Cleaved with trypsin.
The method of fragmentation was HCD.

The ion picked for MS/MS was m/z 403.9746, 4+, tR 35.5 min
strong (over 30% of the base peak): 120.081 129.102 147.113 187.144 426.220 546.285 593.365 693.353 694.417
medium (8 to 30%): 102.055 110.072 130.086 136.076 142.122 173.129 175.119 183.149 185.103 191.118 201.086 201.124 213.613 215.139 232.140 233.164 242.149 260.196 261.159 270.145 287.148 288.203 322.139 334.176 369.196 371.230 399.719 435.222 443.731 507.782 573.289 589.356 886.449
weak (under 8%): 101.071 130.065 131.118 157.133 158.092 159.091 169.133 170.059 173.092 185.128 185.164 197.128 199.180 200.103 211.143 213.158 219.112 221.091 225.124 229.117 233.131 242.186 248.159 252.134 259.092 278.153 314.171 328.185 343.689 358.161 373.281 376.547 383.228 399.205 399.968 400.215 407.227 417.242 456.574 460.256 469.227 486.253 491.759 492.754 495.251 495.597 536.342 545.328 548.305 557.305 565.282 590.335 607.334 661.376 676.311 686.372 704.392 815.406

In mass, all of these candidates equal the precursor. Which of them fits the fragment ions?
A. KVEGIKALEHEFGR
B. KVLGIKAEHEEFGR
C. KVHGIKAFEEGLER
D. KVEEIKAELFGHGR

The answer is D.

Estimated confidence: 0.99
Marked peaks: imm. E (102.055), imm. H (110.072), imm. F (120.081), y1-NH3 (158.092), y1 (175.119), y3++ (185.103), b2-NH3 (211.143), y4++ (213.613), y2 (232.140), y5++ (287.148), internal AEL (314.171), y6++ (343.689), internal VEE (358.161), y3 (369.196), internal EIK (371.230), y10+++ (376.547), y7-H2O++ (399.205), precursor-NH3++++ (399.719), precursor-NH3++++ iso1 (399.968), precursor-NH3++++ iso2 (400.215), y4 (426.220), y8-NH3++ (435.222), y8++ (443.731), b4-NH3 (469.227), b4 (486.253), y13+++ (495.597), y9++ (507.782), y5 (573.289), y6 (686.372), y12++ (693.353), y7 (815.406), y8 (886.449)